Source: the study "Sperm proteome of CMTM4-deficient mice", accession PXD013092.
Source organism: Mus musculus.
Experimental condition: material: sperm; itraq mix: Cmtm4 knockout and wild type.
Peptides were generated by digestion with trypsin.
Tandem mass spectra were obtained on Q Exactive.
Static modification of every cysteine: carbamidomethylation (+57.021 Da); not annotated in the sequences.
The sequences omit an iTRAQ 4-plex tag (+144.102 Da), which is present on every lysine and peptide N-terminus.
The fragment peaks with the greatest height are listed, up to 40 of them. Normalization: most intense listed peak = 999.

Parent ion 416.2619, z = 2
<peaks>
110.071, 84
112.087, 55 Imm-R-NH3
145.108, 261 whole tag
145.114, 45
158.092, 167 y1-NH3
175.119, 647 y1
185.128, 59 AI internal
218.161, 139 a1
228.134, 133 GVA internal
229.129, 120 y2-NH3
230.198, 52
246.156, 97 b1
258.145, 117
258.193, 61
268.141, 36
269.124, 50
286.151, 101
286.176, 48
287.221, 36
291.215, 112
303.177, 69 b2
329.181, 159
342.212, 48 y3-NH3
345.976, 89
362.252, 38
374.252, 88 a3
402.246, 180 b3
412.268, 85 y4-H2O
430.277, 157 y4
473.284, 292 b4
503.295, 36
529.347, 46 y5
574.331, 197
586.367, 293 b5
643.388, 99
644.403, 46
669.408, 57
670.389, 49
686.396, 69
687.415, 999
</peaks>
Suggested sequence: TGVAIAR - 0.99
Chemical formula: C33[13C]3H66N11[15N]O10
Calculated mass: 830.5096 Da
Precursor mass error: -0.4 ppm
Matched intensity: 53%
Bonds covered: 6 of 6
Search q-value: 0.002
Organism: Mus musculus
Precursor neutral mass: 830.509 Da
Order not shown by the fragments: none